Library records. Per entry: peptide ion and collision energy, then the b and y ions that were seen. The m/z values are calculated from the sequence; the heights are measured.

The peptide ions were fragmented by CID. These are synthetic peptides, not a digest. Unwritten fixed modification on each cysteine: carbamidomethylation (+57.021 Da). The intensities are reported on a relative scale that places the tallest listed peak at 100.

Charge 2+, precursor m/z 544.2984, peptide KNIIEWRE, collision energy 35
235.160	1 = b_4²⁺
243.145	5 = b_2
304.162	3 = y_2
310.145	1 = y_4²⁺
356.229	9 = b_3
392.721	1 = b_6²⁺
423.229	1 = y_6²⁺
469.313	9 = b_4
470.772	13 = b_7²⁺
480.251	14 = y_7²⁺
490.241	51 = y_3
598.356	19 = b_5
619.283	35 = y_4
732.367	56 = y_5
784.435	3 = b_6
845.452	43 = y_6
940.536	1 = b_7
959.495	100 = y_7

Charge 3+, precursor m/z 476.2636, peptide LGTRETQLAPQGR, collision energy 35
171.113	1 = b_2
175.119	1 = y_1
229.130	11 = y_4²⁺
232.140	1 = y_2
264.648	5 = y_5²⁺
272.160	1 = b_3
279.156	1 = b_5²⁺
321.190	1 = y_6²⁺
329.680	1 = b_6²⁺
360.199	3 = y_3
385.219	5 = y_7²⁺
393.709	8 = b_7²⁺
428.262	1 = b_4
435.743	1 = y_8²⁺
450.251	25 = b_8²⁺
457.252	100 = y_4
485.769	19 = b_9²⁺
500.265	1 = y_9²⁺
528.289	13 = y_5
534.296	1 = b_10²⁺
557.304	1 = b_5
578.315	1 = y_10²⁺
598.325	1 = b_11²⁺
628.839	7 = y_11²⁺
641.373	9 = y_6
657.350	3 = y_12²⁺
658.352	1 = b_6
769.432	1 = y_7
786.410	4 = b_7
870.479	1 = y_8
899.495	2 = b_8
970.532	3 = b_9
999.522	1 = y_9

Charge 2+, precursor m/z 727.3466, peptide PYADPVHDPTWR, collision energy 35
261.123	9 = b_2
332.160	9 = b_3
361.198	6 = y_2
406.196	8 = y_6²⁺
447.187	43 = b_4
448.201	4 = b_8²⁺
462.246	2 = y_3
504.257	12 = y_8²⁺
544.240	4 = b_5
547.251	5 = b_10²⁺
559.299	100 = y_4
561.770	11 = y_9²⁺
597.289	26 = y_10²⁺
640.291	7 = b_11²⁺
643.309	13 = b_6
674.326	31 = y_5
678.820	15 = y_11²⁺
780.367	16 = b_7
811.385	16 = y_6
895.394	75 = b_8
910.453	2 = y_7
992.447	1 = b_9
1007.506	96 = y_8
1093.495	2 = b_10
1122.533	9 = y_9
1193.570	7 = y_10
1279.574	9 = b_11
1356.633	4 = y_11

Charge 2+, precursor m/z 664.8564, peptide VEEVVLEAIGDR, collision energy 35
229.118	13 = b_2
290.146	27 = y_2
347.167	74 = y_3
358.161	27 = b_3
387.211	25 = y_7²⁺
457.229	54 = b_4
460.251	58 = y_4
486.280	9 = y_9²⁺
531.289	90 = y_5
550.801	21 = y_10²⁺
556.298	56 = b_5
615.322	9 = y_11²⁺
660.331	26 = y_6
669.382	2 = b_6
773.415	100 = y_7
798.424	55 = b_7
869.461	50 = b_8
872.484	62 = y_8
971.552	17 = y_9
982.546	79 = b_9
1039.567	35 = b_10
1100.595	21 = y_10
1154.594	12 = b_11
1229.637	1 = y_11

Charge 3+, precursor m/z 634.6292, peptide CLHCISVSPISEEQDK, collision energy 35
260.124	1 = y_4²⁺
262.140	2 = y_2
274.122	1 = b_2
286.109	1 = b_4²⁺
324.645	2 = y_5²⁺
368.161	3 = y_6²⁺
386.167	3 = b_6²⁺
390.198	5 = y_3
411.181	2 = b_3
424.703	5 = y_7²⁺
435.702	11 = b_7²⁺
473.230	100 = y_8²⁺
479.218	29 = b_8²⁺
516.746	33 = y_9²⁺
519.241	12 = y_4
527.744	24 = b_9²⁺
566.280	7 = y_10²⁺
571.212	9 = b_4
584.286	23 = b_10²⁺
609.796	11 = y_11²⁺
648.284	10 = y_5
666.338	4 = y_12²⁺
684.296	6 = b_5
692.323	5 = b_12²⁺
735.316	28 = y_6
746.353	2 = y_13²⁺
756.845	7 = b_13²⁺
771.328	10 = b_6
820.874	7 = b_14²⁺
848.400	11 = y_7
870.396	22 = b_7
871.425	10 = y_15²⁺
878.387	10 = b_15²⁺
945.452	42 = y_8
957.428	39 = b_8
1032.484	11 = y_9
1054.481	2 = b_9
1131.553	1 = y_10
1167.565	1 = b_10
1218.585	1 = y_11

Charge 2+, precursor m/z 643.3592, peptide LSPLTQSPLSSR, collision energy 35
201.123	1 = b_2
262.151	1 = y_2
298.176	1 = b_3
349.183	1 = y_3
387.709	1 = y_7²⁺
411.260	2 = b_4
438.233	1 = y_8²⁺
462.267	1 = y_4
512.308	2 = b_5
543.301	100 = y_10²⁺
559.320	5 = y_5
586.817	4 = y_11²⁺
646.352	1 = y_6
727.398	2 = b_7
774.410	5 = y_7
824.451	1 = b_8
875.458	7 = y_8
937.535	1 = b_9
988.542	1 = y_9
1024.567	1 = b_10
1085.595	2 = y_10
1111.599	1 = b_11
1172.627	1 = y_11

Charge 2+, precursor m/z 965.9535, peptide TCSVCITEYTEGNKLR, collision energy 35
288.203	7 = y_2
349.118	2 = b_3
448.186	8 = b_4
530.341	7 = y_4
555.283	11 = y_9²⁺
587.362	23 = y_5
608.217	7 = b_5
662.349	14 = y_11²⁺
716.405	26 = y_6
721.301	23 = b_6
742.364	32 = y_12²⁺
817.453	64 = y_7
822.348	8 = b_7
822.356	8 = b_14²⁺
835.414	100 = y_14²⁺
878.898	16 = b_15²⁺
915.430	21 = y_15²⁺
951.391	4 = b_8
980.516	51 = y_8
1109.559	28 = y_9
1114.454	5 = b_9
1210.606	74 = y_10
1215.502	5 = b_10
1323.690	27 = y_11
1483.721	37 = y_12
1582.789	6 = y_13
1669.821	6 = y_14
1756.788	10 = b_15

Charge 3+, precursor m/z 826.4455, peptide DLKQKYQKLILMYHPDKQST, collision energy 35
307.187	1 = b_5²⁺
335.156	2 = y_3
338.169	1 = y_6²⁺
357.213	2 = b_3
406.698	3 = y_7²⁺
463.251	6 = y_4
485.272	7 = b_4
488.230	1 = y_8²⁺
516.795	7 = b_8²⁺
553.750	2 = y_9²⁺
573.338	15 = b_9²⁺
578.278	5 = y_5
610.292	5 = y_10²⁺
613.367	5 = b_5
629.880	35 = b_10²⁺
666.834	3 = y_11²⁺
675.331	39 = y_6
686.422	29 = b_11²⁺
723.376	4 = y_12²⁺
751.942	33 = b_12²⁺
776.430	12 = b_6
787.424	100 = y_13²⁺
812.390	17 = y_7
833.473	11 = b_13²⁺
851.453	1 = y_14²⁺
902.003	83 = b_14²⁺
904.489	5 = b_7
932.985	15 = y_15²⁺
975.453	14 = y_8
997.032	10 = y_16²⁺
1008.043	22 = b_16²⁺
1032.584	4 = b_8
1061.062	15 = y_17²⁺
1072.090	41 = b_17²⁺
1106.494	13 = y_9
1125.109	4 = y_18²⁺
1136.120	14 = b_18²⁺
1145.668	3 = b_9
1179.636	1 = b_19²⁺
1181.651	1 = y_19²⁺
1219.578	11 = y_10
1258.752	4 = b_10
1332.662	4 = y_11
1371.836	2 = b_11
1445.746	2 = y_12
1502.876	1 = b_12
1573.841	1 = y_13
1665.940	2 = b_13
1802.999	1 = b_14

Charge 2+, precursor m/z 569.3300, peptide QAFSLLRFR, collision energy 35
175.119	45 = y_1
200.103	18 = b_2
296.190	1 = y_4²⁺
322.187	74 = y_2
347.171	36 = b_3
352.732	8 = y_5²⁺
396.248	23 = y_6²⁺
408.740	4 = b_7²⁺
434.203	16 = b_4
469.782	71 = y_7²⁺
478.288	28 = y_3
482.274	18 = b_8²⁺
505.301	55 = y_8²⁺
547.287	29 = b_5
591.373	31 = y_4
660.372	5 = b_6
704.457	26 = y_5
791.489	35 = y_6
816.473	51 = b_7
938.557	36 = y_7
963.541	100 = b_8
1009.594	7 = y_8